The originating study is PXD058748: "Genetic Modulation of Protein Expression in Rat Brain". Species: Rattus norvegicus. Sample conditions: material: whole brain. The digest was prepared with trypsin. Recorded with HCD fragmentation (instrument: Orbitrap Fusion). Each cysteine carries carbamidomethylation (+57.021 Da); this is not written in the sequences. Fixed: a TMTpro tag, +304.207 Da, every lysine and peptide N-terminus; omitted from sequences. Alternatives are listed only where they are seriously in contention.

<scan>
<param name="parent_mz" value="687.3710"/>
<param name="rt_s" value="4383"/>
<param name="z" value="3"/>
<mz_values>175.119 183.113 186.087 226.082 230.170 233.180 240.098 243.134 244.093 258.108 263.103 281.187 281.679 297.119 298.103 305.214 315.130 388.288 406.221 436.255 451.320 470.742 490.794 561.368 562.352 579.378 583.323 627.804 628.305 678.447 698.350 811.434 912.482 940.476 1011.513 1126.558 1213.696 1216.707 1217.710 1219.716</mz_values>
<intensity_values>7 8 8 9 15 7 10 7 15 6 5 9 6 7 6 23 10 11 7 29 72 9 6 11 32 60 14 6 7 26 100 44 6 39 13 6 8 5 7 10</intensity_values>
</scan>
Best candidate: MFDLEANEQVQK, 99%
Calculated mass: 2059.0905 Da; Mass error: +0.3 ppm; Bond coverage: 9 of 11; Residues the ladder does not order: N7-Q9
Interpreted peaks: 186.09 -> int AN, 226.08 -> int NE-H2O, 240.10 -> int EQ-H2O, 243.13 -> int LE, 244.09 -> int NE, 258.11 -> int EQ, 263.10 -> int FD, 281.68 -> y2-NH3^2, 297.12 -> int EAN-H2O, 305.21 -> whole tag, 315.13 -> int EAN, 436.26 -> b1, 451.32 -> y1, 561.37 -> y2-H2O, 562.35 -> y2-NH3, 579.38 -> y2, 583.32 -> b2, 678.45 -> y3, 698.35 -> b3, 811.43 -> b4, 912.48 -> a5, 940.48 -> b5, 1011.51 -> b6